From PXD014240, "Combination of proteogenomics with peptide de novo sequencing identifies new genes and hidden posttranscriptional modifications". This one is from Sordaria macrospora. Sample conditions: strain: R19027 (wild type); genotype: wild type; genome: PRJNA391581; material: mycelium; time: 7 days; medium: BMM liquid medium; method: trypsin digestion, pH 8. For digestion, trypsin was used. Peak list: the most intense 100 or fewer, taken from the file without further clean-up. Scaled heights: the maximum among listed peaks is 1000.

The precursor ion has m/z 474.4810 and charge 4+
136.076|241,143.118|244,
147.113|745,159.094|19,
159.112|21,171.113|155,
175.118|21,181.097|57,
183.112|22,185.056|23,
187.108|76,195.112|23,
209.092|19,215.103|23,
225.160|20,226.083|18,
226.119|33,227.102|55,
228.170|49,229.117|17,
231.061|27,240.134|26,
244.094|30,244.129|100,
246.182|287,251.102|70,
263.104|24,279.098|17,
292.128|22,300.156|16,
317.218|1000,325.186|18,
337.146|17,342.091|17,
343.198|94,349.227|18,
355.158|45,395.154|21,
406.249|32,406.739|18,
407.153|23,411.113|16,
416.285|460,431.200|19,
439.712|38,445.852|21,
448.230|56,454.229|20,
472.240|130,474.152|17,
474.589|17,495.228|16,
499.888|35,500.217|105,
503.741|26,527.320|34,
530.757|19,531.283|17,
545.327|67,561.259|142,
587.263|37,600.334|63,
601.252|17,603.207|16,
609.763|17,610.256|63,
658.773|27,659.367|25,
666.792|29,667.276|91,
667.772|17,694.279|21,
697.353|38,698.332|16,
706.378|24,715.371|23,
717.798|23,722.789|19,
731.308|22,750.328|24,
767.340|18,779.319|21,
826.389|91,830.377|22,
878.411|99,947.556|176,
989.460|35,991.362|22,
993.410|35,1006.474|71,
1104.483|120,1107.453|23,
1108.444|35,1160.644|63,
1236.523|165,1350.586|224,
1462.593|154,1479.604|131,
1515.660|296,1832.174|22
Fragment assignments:
136.076	immonium Y
143.118	internal-VA-CO
147.113	y1
159.112	y3²⁺
171.113	internal-VA
187.108	internal-DV-CO
215.103	internal-DV
226.119	b2-H2O
227.102	b2-NH3
228.170	y2-H2O
229.117	internal-VE
231.061	internal-DD
244.094	internal-QD
244.129	b2
246.182	y2
251.102	internal-DY-CO
279.098	internal-DY
292.128	internal-YQ
300.156	internal-EVA
317.218	y3
325.186	b3-H2O
343.198	b3
407.153	internal-DYQ
416.285	y4
431.200	b7-NH3²⁺
439.712	b7²⁺
454.229	b4-H2O
472.240	b4
495.228	b8-NH3²⁺
503.741	b8²⁺
527.320	y5-H2O
545.327	y5
561.259	b9²⁺
600.334	b5
609.763	b10-H2O²⁺
610.256	b10-NH3²⁺
659.367	y6
666.792	b11-H2O²⁺
667.276	b11-NH3²⁺
667.772	b11-NH3²⁺ isotope
697.353	b6-H2O
698.332	b6-NH3
715.371	b6
731.308	b12-H2O²⁺
826.389	y14²⁺
878.411	b7
989.460	b8-NH3
1006.474	b8
1104.483	b9-NH3
1236.523	b10
1350.586	b11
1462.593	b12-NH3
1479.604	b12
Proposed peptide: KDVEKDYQDDNEVAVK (0.99)
Error: -0.4 ppm; Matched intensity: 78%; Protein match: NAD-dependent epimerase/dehydratase domain-containing protein (SMACR_08813, A0A8S8ZDX6); Residues: 180-195; Taxon: Sordaria macrospora